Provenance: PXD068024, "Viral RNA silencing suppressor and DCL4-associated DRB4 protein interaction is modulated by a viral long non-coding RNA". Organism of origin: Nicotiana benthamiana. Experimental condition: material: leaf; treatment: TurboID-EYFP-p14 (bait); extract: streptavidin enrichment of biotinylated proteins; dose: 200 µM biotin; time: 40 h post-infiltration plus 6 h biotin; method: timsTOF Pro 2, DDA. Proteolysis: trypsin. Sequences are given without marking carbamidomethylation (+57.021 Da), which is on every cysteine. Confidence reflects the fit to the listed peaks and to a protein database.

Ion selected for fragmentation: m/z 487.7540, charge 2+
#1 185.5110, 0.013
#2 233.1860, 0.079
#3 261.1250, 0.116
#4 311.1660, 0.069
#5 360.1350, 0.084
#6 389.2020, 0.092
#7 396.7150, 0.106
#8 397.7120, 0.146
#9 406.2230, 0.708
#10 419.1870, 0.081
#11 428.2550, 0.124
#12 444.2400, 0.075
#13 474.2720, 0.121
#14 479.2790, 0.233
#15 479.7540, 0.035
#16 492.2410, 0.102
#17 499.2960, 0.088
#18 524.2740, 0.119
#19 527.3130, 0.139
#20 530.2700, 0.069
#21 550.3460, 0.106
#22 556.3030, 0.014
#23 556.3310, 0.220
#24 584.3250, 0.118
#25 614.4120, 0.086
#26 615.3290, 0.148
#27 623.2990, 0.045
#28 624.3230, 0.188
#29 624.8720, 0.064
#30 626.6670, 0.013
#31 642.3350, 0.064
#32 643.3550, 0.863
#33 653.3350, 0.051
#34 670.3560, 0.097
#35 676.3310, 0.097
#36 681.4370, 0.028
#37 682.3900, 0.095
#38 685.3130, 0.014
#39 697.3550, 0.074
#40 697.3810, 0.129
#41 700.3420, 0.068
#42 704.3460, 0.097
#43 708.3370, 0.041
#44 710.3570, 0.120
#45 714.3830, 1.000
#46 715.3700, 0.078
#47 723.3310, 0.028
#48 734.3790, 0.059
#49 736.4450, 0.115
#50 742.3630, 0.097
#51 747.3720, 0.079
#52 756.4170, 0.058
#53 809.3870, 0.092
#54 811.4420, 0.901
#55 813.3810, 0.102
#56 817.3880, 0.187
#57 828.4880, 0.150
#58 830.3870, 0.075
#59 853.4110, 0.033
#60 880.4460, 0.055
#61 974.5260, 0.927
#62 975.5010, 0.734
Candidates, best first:
  YPASGPNLR | 50%
  YPASGPNIR | 50%
Fragment assignments under the best match: 714.3830 y7, 811.4420 y8, 643.3550 y6, 406.2230 y8++, 556.3310 y5, 397.7120 y8-NH3++, 261.1250 b2, 499.2960 y4, 419.1870 b4, 697.3550 y7-NH3